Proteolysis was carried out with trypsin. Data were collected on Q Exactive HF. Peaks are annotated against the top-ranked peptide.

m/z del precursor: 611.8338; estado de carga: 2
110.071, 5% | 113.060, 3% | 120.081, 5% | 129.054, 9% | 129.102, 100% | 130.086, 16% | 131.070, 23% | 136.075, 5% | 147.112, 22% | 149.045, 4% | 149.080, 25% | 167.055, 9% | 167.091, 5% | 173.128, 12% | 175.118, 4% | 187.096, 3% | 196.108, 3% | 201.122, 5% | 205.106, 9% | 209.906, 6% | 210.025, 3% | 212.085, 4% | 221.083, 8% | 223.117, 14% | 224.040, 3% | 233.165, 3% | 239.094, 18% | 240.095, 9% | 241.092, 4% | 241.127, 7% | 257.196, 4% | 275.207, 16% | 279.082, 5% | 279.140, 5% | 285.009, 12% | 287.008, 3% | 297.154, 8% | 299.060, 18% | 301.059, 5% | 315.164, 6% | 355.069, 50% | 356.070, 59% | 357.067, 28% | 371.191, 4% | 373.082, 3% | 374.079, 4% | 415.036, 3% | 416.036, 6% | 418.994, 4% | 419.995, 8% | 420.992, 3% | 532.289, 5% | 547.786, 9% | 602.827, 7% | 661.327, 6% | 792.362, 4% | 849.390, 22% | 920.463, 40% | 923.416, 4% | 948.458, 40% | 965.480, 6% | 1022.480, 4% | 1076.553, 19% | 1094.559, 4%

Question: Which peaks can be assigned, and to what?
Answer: 129.102 -> y1-H2O; 920.463 -> a8; 948.458 -> b8; 147.112 -> y1; 849.390 -> b7; 1076.553 -> b9; 130.086 -> y1-NH3; 275.207 -> y2; 602.827 -> parent-H2O^2; 661.327 -> b5; 120.081 -> immonium F; 532.289 -> b4; 792.362 -> b6; 257.196 -> y2-H2O; 233.165 -> a2

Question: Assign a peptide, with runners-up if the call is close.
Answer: FLRDEMGVKK
ID confidence: 99%
Could also be: none